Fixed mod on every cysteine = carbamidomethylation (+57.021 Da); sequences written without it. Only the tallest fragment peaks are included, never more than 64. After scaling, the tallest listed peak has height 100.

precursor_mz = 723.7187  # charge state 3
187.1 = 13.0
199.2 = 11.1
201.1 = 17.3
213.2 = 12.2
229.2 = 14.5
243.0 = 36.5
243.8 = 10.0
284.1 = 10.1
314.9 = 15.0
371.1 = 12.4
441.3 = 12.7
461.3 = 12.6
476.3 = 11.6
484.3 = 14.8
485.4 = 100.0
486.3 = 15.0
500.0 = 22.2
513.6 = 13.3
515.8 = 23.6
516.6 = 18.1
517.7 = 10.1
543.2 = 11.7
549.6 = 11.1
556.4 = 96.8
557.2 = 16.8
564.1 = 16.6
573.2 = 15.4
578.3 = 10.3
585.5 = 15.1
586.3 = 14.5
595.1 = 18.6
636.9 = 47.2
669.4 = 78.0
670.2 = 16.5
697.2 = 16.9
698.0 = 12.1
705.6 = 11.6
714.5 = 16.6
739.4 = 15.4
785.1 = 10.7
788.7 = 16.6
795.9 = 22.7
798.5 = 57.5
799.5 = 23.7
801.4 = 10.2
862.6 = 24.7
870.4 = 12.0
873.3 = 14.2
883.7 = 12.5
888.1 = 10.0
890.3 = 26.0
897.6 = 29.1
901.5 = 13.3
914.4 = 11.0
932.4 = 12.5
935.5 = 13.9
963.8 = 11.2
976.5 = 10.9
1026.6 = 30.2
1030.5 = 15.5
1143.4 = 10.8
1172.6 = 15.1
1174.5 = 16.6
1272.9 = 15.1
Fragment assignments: 201.1 = b2, 243.0 = y4^2, 485.4 = y4, 486.3 = y4+i, 515.8 = b10^2, 556.4 = y5, 557.2 = y5+i, 636.9 = b12^2, 669.4 = y6, 798.5 = y7, 799.5 = y7+i, 862.6 = y16-18^2, 897.6 = y8, 901.5 = b9, 1026.6 = y9, 1030.5 = b10
Call: VTKVADDATEIEVEIAPNVR (confidence 0.90)
PTMs: none | Formula: C93H157N25O34 | Calculated monoisotopic mass: 2168.1325 Da | Precursor error: +0.8 ppm | Matched intensity: 48% | Organism: Methylorubrum extorquens | Measured neutral mass: 2168.134 Da

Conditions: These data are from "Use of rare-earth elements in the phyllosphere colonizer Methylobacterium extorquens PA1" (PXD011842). Organism of origin: Methylorubrum extorquens PA1. The sample: strain: PA1; material: bacterial cells. Proteins were subjected to digestion with trypsin. For these measurements the instrument was Orbitrap Fusion and fragmentation was done by HCD. Expect fragment mass errors of up to 0.5 m/z.